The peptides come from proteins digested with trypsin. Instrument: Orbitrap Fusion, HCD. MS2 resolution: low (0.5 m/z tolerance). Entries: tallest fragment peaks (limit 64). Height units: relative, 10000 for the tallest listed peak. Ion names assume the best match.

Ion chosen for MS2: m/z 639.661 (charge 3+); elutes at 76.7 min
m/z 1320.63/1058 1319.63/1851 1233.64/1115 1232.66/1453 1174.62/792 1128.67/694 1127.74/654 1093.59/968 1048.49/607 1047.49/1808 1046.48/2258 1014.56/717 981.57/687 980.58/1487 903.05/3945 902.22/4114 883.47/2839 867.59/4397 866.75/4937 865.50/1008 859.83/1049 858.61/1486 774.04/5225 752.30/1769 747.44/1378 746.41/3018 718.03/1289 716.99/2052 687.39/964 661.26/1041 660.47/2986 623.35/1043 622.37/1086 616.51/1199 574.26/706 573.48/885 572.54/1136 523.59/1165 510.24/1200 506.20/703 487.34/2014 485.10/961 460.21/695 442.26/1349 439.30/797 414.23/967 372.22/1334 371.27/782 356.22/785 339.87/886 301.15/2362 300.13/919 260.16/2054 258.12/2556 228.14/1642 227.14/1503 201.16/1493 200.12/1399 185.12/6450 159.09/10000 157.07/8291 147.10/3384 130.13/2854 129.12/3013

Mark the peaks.
y1 +K = 147.10; y2 +L = 260.16; y4 +NL = 487.34; y7 +GSD = 746.41; y8 +H = 883.47; y8²⁺ = 442.26; y9 +Y = 1046.48; y9²⁺ = 523.59; y10 +W = 1232.66; y11 +S = 1319.63; y11²⁺ = 660.47; y12²⁺ +L = 716.99; y13²⁺ +N = 774.04; y14²⁺ +W = 866.75; y15²⁺ +A = 902.22; b2 +IA = 185.12; b3 +W = 371.27; b4 +N = 485.10; y1-H2O = 129.12; y3-NH3 = 356.22; a2 = 157.07; imm W = 159.09; y7 iso1 = 747.44; y9 iso1 = 1047.49; y10 iso1 = 1233.64; y11 iso1 = 1320.63

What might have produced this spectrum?
1. IAWNLSWYHGSDNLLK (firm, 99%)

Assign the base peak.
Assignment for m/z 159.09: imm W, i.e. the immonium ion of tryptophan.

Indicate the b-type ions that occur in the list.
b2, b3 and b4.